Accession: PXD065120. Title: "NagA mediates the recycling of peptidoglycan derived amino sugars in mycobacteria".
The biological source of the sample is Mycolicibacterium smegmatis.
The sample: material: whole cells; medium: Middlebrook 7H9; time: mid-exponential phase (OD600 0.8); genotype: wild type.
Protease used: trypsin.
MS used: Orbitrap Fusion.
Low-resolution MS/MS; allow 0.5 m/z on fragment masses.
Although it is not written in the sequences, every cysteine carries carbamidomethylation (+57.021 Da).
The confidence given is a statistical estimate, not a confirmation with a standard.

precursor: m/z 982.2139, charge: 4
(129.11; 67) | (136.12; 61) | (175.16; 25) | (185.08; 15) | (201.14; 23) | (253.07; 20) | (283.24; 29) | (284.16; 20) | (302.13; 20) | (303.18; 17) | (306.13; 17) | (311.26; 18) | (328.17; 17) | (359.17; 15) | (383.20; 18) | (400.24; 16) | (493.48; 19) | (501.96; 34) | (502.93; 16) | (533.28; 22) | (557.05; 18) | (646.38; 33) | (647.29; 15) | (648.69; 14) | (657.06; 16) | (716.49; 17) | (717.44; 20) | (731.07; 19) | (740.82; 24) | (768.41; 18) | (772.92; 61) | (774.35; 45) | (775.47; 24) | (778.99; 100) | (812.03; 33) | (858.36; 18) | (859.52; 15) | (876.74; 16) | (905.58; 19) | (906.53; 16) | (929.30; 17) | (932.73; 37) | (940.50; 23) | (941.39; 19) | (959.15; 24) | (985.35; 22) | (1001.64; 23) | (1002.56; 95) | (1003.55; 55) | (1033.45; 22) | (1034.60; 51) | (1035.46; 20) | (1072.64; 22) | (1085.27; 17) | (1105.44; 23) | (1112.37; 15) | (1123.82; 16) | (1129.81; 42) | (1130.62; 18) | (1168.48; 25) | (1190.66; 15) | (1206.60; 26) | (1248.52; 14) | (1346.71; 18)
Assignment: EGYKYGDATLVDHLAYDGLHDVFTDQPMGALTEQR 0.90
Molecular formula: C173H257N45O58S
Precursor mass error: +0.0 ppm
Share of listed intensity explained: 43%
Bond coverage: 13 of 34
Source protein: Probable acetyl-CoA acetyltransferase (MSMEG_4920, A0R1Y7)
Position in protein: 126-160
Species: Mycolicibacterium smegmatis
Precursor neutral mass: 3924.826 Da
Residues the ladder does not order: E1-T9, L10-D21, T24-D25, T32-E33
Matched peaks:
y1+: 175.16
y2+: 303.18
y4+: 533.28
y5+: 646.38
y6+: 717.44
y7+: 774.35
y8+: 905.58
y9+: 1002.56
y9++: 501.96
y10+: 1130.62
y12+: 1346.71
b9++: 493.48
b21+++: 778.99
b22+++: 812.03
b25+++: 932.73
b12++ or b18+++: 657.06
b9+ or b18++: 985.35
immonium Y: 136.12
y5+ iso1: 647.29
y7+ iso1: 775.47
y9+ iso1: 1003.55